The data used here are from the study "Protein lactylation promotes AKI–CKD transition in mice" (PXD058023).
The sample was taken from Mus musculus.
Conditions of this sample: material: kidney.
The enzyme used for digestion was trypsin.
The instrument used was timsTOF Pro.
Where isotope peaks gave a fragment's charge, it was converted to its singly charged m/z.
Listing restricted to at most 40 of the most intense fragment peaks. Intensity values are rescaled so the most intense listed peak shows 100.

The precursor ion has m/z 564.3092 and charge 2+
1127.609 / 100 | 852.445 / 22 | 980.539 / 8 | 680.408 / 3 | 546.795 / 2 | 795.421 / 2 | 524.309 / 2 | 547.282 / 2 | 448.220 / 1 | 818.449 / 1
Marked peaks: [(524.31, "y3 +K[+86.0368]YK"), (680.41, "y5 +GV"), (795.42, "y6 +D"), (852.45, "y7 +G"), (980.54, "y8 +K"), (448.22, "b4"), (818.45, "b7 +GVK[+86.0368]"), (1127.61, "precursor")]
Rank 1: FKGDGVK[+86.0368]YK
Reliability: 90%
Other possibilities: nothing close
PTMs: hydroxyisobutyrylation on K7; Elemental formula: C53H82N12O15; Error: +1.4 ppm; Explained intensity: 97%; Bonds covered: 6 of 8; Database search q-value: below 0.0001; Species: Mus musculus; Neutral mass: 1126.604 Da